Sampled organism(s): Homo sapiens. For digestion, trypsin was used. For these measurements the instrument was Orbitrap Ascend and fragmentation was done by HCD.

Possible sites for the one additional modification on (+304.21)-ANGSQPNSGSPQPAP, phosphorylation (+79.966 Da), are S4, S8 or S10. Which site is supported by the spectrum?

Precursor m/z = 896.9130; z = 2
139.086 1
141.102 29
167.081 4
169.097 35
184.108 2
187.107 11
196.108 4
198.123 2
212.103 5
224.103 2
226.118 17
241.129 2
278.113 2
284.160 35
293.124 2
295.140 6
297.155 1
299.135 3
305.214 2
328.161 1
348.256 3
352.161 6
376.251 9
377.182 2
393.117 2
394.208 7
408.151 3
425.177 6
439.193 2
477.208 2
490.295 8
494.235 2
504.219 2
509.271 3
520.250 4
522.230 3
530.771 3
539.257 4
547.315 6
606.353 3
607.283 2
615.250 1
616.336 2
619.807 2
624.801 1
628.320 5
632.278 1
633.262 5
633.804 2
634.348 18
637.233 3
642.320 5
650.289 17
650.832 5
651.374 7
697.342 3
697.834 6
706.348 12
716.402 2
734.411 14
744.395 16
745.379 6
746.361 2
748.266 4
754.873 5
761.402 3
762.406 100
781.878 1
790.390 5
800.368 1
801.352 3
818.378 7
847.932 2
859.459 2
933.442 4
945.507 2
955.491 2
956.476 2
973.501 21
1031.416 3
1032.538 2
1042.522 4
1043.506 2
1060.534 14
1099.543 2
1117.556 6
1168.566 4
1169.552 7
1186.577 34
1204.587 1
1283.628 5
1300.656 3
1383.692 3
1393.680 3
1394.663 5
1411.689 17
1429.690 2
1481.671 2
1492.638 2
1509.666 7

Site: S10. Peptide: (+304.21)-ANGSQPNSGS(+79.97)PQPAP. For b8 at 1060.534 and b9 at 1117.556, S10 gives a match and placement on S8 gives none. The evidence from b4 at 634.348, b5 at 762.406 and b7 at 973.501 fits S10 and not S4.

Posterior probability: 0.99
Marked peaks: 187.11 y2; 284.16 y3; 509.27 y5; 1031.42 y10; 376.25 b1; 490.30 b2; 547.32 b3; 634.35 b4; 762.41 b5; 859.46 b6; 973.50 b7; 1060.53 b8; 1117.56 b9; 1509.67 b12; 169.10 y2-H2O; 394.21 y4-H2O; 933.44 y10-H3PO4; 616.34 b4-H2O; 744.40 b5-H2O; 745.38 b5-NH3; 955.49 b7-H2O; 956.48 b7-NH3; 1042.52 b8-H2O; 1043.51 b8-NH3; 1099.54 b9-H2O; 1186.58 b10-H3PO4; 1283.63 b11-H3PO4; 1411.69 b12-H3PO4; 1492.64 b12-NH3; 348.26 a1; 606.35 a4; 734.41 a5; 945.51 a7; 1032.54 a8; 1481.67 a12; 847.93 precursor-H3PO4++; 184.11 internal-PN-CO; 198.12 internal-QP-CO; 212.10 internal-PN; 226.12 internal-QP; 297.16 internal-QPA; 299.14 internal-PNS; 393.12 internal-S(+79.97)PQ; 305.21 intact tag